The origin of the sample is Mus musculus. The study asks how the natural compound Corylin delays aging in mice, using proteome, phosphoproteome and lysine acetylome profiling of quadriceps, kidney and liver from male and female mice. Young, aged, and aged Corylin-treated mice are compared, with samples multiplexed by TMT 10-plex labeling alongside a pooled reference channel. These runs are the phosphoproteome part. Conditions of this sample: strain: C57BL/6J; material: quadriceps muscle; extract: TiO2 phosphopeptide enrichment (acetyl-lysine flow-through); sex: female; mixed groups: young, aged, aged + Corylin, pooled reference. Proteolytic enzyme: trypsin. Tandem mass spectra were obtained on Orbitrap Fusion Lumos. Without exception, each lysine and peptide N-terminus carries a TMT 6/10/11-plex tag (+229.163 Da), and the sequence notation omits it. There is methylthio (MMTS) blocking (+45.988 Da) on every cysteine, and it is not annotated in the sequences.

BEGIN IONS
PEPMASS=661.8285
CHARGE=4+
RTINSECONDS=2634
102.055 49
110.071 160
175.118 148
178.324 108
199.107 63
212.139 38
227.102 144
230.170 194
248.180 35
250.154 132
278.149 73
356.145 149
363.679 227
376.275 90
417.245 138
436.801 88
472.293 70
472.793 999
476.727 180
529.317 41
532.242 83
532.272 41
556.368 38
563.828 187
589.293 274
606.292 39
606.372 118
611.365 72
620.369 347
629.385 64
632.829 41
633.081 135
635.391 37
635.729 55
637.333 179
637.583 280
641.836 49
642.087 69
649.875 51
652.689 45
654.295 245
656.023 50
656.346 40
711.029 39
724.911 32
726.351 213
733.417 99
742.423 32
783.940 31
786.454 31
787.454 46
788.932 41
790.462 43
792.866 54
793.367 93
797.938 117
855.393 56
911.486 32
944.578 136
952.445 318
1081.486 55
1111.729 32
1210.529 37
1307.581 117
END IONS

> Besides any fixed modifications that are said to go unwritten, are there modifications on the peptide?
Yes (phosphorylation on S6).

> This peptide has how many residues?
The peptide has 18 residues.

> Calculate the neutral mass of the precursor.
Neutral mass: 2643.285 Da; formula: (m/z − 1.00728) × 4.

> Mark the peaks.
175.118: y1 +R; 417.245: y3 +LE; 532.272: y4 +D; 589.293: y5 +G; 726.351: y6 +H; 363.679: y6++; 855.393: y7 +E; 952.445: y8 +P; 476.727: y8++; 1081.486: y9 +E; 1210.529: y10 +E; 1307.581: y11 +P; 654.295: y11++; 472.293: b2 +LE; 532.242: y9-H2O++; 637.333: parent-H3PO4++++; 199.107: internal PE-CO; 227.102: internal PE; 356.145: internal PEE; 102.055: imm(E); 110.071: imm(H); 230.170: whole tag; 637.583: parent-H3PO4++++ iso1

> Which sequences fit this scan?
LEKMPS(ph)IPEEPEHGDLER
Confidence in the match: 90%

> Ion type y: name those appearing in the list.
y1, y3, y4, y5, y6, y7, y8, y9, y10 and y11.